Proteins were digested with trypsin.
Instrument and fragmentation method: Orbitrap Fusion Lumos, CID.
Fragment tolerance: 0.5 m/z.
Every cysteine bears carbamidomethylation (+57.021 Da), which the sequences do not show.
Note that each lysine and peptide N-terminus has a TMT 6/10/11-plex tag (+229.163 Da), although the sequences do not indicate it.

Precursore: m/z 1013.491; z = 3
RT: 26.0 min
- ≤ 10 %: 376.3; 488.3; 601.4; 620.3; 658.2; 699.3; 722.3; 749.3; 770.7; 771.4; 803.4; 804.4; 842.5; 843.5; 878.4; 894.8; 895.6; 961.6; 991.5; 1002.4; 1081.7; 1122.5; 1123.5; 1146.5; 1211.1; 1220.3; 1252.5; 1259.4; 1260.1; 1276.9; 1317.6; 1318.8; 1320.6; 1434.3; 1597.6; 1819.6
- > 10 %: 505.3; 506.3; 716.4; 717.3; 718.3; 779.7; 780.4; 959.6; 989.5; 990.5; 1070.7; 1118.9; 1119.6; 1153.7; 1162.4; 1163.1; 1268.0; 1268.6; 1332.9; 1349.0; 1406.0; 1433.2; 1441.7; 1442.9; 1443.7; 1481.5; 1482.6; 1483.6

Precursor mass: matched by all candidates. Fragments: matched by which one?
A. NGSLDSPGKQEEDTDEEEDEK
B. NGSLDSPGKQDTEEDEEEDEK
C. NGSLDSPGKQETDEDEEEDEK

Option: B; peptide: NGSLDSPGKQDTEEDEEEDEK. b and y ions matched to peaks: 16 for A, 19 for B and 17 for C.

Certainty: 0.99
Ions assigned: 376.3 y1 | 488.3 b3 | 505.3 y2 | 506.3 y2 M+1 | 601.4 b4 | 620.3 y3 | 658.2 b9^2 | 699.3 b5-NH3 | 716.4 b5 | 749.3 y4 | 770.7 b11-H2O^2 | 779.7 b11^2 | 803.4 b6 | 804.4 b6 M+1 | 878.4 y5 | 894.8 b13^2 | 989.5 y6-H2O | 990.5 y6-H2O M+1 | 1118.9 y15^2 | 1122.5 y7 | 1123.5 y7 M+1 | 1162.4 y16^2 | 1481.5 y10